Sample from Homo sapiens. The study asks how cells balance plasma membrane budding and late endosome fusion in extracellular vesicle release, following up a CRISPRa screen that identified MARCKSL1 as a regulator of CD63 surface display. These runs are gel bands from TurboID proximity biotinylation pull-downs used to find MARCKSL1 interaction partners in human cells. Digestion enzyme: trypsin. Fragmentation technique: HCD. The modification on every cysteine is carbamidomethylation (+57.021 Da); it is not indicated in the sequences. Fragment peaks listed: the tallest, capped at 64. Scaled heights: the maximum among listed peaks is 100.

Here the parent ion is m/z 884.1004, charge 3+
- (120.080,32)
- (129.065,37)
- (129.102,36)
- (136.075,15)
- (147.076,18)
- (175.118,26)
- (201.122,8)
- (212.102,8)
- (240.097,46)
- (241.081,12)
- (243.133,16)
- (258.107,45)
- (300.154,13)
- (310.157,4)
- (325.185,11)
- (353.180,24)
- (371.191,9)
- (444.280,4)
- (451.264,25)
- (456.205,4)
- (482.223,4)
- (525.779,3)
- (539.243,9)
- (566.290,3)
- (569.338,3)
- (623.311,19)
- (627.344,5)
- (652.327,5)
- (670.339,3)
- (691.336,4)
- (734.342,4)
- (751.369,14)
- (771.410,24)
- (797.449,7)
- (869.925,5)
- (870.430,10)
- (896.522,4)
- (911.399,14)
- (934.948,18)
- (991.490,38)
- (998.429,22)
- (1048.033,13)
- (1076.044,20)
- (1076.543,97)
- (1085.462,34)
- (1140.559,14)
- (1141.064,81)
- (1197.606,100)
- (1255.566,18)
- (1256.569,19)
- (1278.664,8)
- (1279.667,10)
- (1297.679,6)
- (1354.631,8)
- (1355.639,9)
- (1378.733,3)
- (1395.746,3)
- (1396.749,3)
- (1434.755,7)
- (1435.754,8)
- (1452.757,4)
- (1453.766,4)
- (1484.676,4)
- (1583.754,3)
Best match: EQLEGLLERVEVGLSSCQGDYIR
Match probability: 99%
PTMs: only the fixed ones
Theoretical neutral mass: 2649.3068 Da
Error: -10.4 ppm
Explained intensity: 48%
Bond coverage: 16 of 22
Source protein: Pre-mRNA-splicing factor ATP-dependent RNA helicase DHX16 (DHX16, O60231)
Observed mass: 2649.279 Da
Order taken from the database: E1-Q2, G5-L6, L7-E8, R9-E11, Y21-I22
Fragment assignments: [(136.075, "imm. Y"), (175.118, "y1"), (201.122, "int. LS"), (240.097, "b2-H2O"), (241.081, "b2-NH3"), (243.133, "int. LE"), (258.107, "b2"), (300.154, "int. LEG"), (353.180, "b3-H2O"), (371.191, "b3"), (451.264, "y3"), (456.205, "y7^2+"), (482.223, "b4-H2O"), (525.779, "b9-H2O^2+"), (539.243, "b5-H2O"), (566.290, "y4"), (623.311, "y5"), (652.327, "b6-H2O"), (670.339, "b6"), (734.342, "y6-NH3"), (751.369, "y6"), (869.925, "y15^2+"), (870.430, "y15^2+ iso1"), (911.399, "y7"), (998.429, "y8"), (1076.044, "y19^2+"), (1085.462, "y9"), (1140.559, "y20^2+"), (1255.566, "y11"), (1256.569, "y11 iso1"), (1278.664, "b11-H2O"), (1279.667, "b11-H2O iso1"), (1354.631, "y12"), (1355.639, "y12 iso1"), (1395.746, "b12"), (1396.749, "b12 iso1"), (1434.755, "b13-H2O"), (1435.754, "b13-H2O iso1"), (1452.757, "b13"), (1453.766, "b13 iso1")]